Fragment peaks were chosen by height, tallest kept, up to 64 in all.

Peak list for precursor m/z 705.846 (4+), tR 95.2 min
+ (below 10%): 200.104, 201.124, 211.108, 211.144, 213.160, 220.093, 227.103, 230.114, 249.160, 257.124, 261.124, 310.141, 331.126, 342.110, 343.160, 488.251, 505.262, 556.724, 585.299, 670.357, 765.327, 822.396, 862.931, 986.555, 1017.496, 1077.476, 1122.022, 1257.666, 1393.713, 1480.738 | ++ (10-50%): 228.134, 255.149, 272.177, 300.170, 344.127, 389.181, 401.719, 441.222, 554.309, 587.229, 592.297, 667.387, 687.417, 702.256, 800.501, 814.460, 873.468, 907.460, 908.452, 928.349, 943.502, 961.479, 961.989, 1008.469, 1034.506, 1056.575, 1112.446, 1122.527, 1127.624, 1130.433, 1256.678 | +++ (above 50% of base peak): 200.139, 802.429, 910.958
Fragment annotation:
ion	m/z
y15++	910.96
a2	200.14
b2	228.13
y9	1127.62
y7	943.50
y4	554.31
y16++ iso1	961.99
y3	441.22
y10	1256.68
y6	814.46
y5	667.39
y16++	961.48
y8	1056.58
internal GAQ	257.12
y12	1480.74
b2-NH3	211.11
y11	1393.71
internal AGA	200.10
b3	343.16
internal TAG	230.11
Best match: NLDTAGAQQTPGWSHEALEFLIHER, 99%
Chemical formula: C124H186N36O40; Backbone bonds with an ion: 14 of 24; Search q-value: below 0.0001; Order not fixed by the main ion series: N1-L2, T4-Q9, P11-W13, H23-R25

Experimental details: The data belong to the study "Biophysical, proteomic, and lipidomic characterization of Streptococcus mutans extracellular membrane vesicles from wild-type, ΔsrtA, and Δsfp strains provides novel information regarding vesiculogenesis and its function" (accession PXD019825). Sample origin: Streptococcus mutans serotype C. Sample details: material: cytoplasmic membrane; medium: Terleckyj defined medium; genotype: srtA deletion. The proteins were cleaved with trypsin. MS/MS acquired on Q Exactive HF.